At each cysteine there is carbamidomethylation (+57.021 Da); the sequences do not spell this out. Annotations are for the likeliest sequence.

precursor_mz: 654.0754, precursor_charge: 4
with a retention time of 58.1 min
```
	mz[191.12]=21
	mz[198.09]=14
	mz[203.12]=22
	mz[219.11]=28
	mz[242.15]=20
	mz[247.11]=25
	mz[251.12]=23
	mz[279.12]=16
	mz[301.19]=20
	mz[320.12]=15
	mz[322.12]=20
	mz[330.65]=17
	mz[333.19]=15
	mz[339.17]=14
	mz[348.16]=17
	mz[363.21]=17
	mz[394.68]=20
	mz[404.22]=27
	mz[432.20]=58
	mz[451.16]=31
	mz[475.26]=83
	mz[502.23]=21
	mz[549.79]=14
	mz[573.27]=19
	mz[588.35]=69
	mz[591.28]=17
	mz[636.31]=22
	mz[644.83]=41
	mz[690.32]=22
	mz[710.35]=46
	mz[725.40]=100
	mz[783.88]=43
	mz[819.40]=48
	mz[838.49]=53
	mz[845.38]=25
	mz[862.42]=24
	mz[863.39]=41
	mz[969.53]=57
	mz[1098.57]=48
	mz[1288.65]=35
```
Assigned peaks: y3+ (333.19) | y4+ (404.22) | y5+ (475.26) | y6+ (588.35) | y7+ (725.40) | y7++ (363.21) | y8+ (838.49) | y9+ (969.53) | y10+ (1098.57) | y10++ (549.79) | y11+ (1288.65) | y11++ (644.83) | y12++ (710.35) | y13++ (783.88) | y14++ (819.40) | b2+ (247.11) | b3+ (348.16) | b6+ (591.28) | b9+ (863.39) | y11-NH3++ (636.31) | b5-H2O+ (502.23) | b6-H2O+ (573.27) | b9-H2O+ (845.38) | internal AF-CO (191.12) | internal AF (219.11) | internal GLA (242.15) | internal FM-CO (251.12) | internal FM (279.12) | internal W[Trp->Kynurenin]E (320.12) | internal MW[Trp->Kynurenin] (322.12) | internal MW[Trp->Kynurenin]E (451.16)
Proposed peptides:
  VM[Oxidation]TATASQGLAFMW[Trp->Kynurenin]EMLHIAAASR, probability 90%
Mods: oxidation on M2 and oxidation to kynurenine on W14
Elemental formula: C113H181N31O34S3
Explained intensity: 83%
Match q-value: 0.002
Protein: Pyruvate synthase subunit PorA (Pyruvate oxidoreductasealpha chain) (POR) (Pyruvic-ferredoxin oxidoreductase subunit alpha) (COPRO5265_1197, B5Y9Q8)
Protein positions: 74-97
Species: Coprothermobacter proteolyticus

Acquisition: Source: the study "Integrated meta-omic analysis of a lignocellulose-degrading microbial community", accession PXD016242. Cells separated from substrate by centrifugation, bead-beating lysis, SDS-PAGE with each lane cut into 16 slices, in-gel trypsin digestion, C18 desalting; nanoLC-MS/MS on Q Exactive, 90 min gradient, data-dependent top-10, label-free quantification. Recorded for this sample: organism: SEM1b microbial consortium (Ruminiclostridium thermocellum, Coprothermobacter proteolyticus, Methanothermobacter thermautotrophicus and others); material: cells from culture; medium: spruce cellulose medium; time: 13 h. Digestion: trypsin. Mass spectrometer Q Exactive, fragmentation HCD.